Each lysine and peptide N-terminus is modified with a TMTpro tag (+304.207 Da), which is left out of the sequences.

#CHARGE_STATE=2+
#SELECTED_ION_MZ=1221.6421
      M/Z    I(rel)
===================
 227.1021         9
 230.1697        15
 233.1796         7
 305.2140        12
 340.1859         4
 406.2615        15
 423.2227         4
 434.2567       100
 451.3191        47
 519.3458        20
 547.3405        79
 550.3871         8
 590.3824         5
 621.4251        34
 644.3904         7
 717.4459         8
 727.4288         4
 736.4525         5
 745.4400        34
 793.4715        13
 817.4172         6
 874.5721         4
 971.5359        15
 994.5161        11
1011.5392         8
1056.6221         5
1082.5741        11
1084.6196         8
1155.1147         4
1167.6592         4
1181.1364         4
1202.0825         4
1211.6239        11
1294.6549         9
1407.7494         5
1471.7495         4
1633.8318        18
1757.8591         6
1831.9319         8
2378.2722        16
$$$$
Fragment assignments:
m/z 451.32: y1
m/z 550.39: y2
m/z 621.43: y3
m/z 736.45: y4
m/z 793.47: y5
m/z 1011.54: y6
m/z 1082.57: y7
m/z 1211.62: y8
m/z 1471.75: y10
m/z 434.26: b1
m/z 547.34: b2
m/z 644.39: b3
m/z 745.44: b4
m/z 971.54: b6
m/z 1084.62: b7
m/z 994.52: y6-NH3
m/z 1294.65: y9-CH4SO
m/z 1407.75: y10-CH4SO
m/z 1633.83: y12-CH4SO
m/z 1831.93: y14-CH4SO
m/z 727.43: b4-H2O
m/z 1167.66: b8-CH4SO
m/z 1757.86: b13-CH4SO
m/z 406.26: a1
m/z 519.35: a2
m/z 717.45: a4
m/z 1056.62: a7
m/z 227.10: internal-PE
m/z 340.19: internal-PEL
m/z 305.21: intact tag
Hits:
1. ELPTPELM[Oxidation]EAW[Dioxidation]GDAVK: 0.90
Error: +2.1 ppm
Matched intensity: 88%
Bonds covered: 14 of 15
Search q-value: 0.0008
Taxon: Mus musculus
Precursor neutral mass: 2441.270 Da
Residues whose order the peaks leave open: P5-E6

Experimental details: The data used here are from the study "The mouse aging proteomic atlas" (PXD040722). Species sampled: Mus musculus. Sample conditions: strain: C57BL/6J; genotype: wild type; mixed in run: ages 6, 15, 24 and 30 months. Protease used: trypsin. Spectra from Orbitrap Fusion Lumos.